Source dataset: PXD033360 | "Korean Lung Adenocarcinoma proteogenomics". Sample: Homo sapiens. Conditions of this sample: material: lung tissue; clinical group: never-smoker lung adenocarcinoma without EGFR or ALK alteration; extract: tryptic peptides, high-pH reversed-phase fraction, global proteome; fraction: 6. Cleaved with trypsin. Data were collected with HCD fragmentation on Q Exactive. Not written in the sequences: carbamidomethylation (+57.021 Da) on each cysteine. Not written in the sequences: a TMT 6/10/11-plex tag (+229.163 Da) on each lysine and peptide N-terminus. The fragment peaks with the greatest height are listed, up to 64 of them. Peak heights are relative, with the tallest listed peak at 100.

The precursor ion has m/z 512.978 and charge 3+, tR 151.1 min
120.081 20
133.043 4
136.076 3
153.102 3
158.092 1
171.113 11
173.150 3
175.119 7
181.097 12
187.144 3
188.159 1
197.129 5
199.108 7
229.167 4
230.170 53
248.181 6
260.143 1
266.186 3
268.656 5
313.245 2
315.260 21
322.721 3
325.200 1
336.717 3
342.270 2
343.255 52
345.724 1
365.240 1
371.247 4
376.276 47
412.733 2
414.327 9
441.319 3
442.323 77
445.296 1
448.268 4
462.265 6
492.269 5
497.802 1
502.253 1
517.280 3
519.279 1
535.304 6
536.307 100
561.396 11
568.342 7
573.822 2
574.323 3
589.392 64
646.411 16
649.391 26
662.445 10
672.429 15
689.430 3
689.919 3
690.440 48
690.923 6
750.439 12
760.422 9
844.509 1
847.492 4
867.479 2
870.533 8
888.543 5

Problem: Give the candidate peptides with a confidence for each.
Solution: IVFTPTICK
Confidence in the match: confident, 99%

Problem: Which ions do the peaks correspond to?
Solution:
- y1, 376.276
- y2, 536.307
- y2++, 268.656
- y3, 649.391
- y3++, 325.200
- y4, 750.439
- y5, 847.492
- b1, 343.255
- b2, 442.323
- b3, 589.392
- b4, 690.440
- b6, 888.543
- y2-NH3, 519.279
- y2-NH3++, 260.143
- b4-H2O, 672.429
- b6-H2O, 870.533
- a1, 315.260
- a2, 414.327
- a3, 561.396
- a4, 662.445
- int(TP-CO), 171.113
- int(TP-H2O), 181.097
- int(TP), 199.108
- F immonium, 120.081
- C(cam) immonium, 133.043
- cleaved tag, 230.170

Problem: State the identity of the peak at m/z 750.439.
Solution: That's y4 at m/z 750.439, in other words the last 4 residues (TICK), charge 1+.